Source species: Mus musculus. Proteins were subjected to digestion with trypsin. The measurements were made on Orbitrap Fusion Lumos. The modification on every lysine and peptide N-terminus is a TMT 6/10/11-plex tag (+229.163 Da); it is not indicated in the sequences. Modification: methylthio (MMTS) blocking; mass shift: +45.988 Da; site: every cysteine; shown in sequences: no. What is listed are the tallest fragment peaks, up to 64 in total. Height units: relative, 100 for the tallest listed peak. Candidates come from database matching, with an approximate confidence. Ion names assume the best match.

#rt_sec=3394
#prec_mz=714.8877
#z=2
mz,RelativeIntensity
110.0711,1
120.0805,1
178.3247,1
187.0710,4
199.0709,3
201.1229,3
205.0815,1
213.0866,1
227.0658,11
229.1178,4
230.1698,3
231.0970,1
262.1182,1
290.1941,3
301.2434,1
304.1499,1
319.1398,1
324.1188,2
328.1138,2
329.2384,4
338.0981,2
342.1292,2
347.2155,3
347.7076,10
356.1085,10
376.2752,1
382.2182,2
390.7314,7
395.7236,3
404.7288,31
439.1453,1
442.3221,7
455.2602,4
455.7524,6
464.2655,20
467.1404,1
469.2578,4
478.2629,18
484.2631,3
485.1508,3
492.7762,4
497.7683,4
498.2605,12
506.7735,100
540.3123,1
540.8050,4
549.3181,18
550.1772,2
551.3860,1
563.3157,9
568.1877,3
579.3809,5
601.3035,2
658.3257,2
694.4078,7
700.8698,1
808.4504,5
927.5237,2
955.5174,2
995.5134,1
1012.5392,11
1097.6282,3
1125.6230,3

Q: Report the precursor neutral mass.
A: The m/z less the proton mass (1.00728), all multiplied by 2, is 1427.761 Da.

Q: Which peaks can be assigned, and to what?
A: 110.0711 = imm. H; 120.0805 = imm. F; 187.0710 = y2-H2O; 201.1229 = int. VE-CO; 205.0815 = y2; 229.1178 = int. VE; 230.1698 = tag ion; 262.1182 = int. NF; 301.2434 = a1; 304.1499 = y3; 319.1398 = int. NFG; 329.2384 = b1; 395.7236 = b5-H2O^2; 404.7288 = b5^2; 442.3221 = b2; 469.2578 = b6-H2O^2; 478.2629 = b6^2; 497.7683 = b7-H2O^2; 498.2605 = b7-NH3^2; 506.7735 = b7^2; 551.3860 = a3; 563.3157 = b8^2; 579.3809 = b3; 694.4078 = b4; 808.4504 = b5; 927.5237 = a6; 955.5174 = b6; 995.5134 = b7-NH3; 1012.5392 = b7; 1097.6282 = a8; 1125.6230 = b8

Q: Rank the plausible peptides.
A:
- VIHDNFGIVEG 0.99

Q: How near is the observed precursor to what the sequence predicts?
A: With a calculated m/z of 714.8879, the error comes to -0.2 ppm.

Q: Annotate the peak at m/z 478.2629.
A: m/z 478.2629 is assigned as b6^2, that is, the first 6 residues (VIHDNF), charge 2+.

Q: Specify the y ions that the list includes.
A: y2 and y3.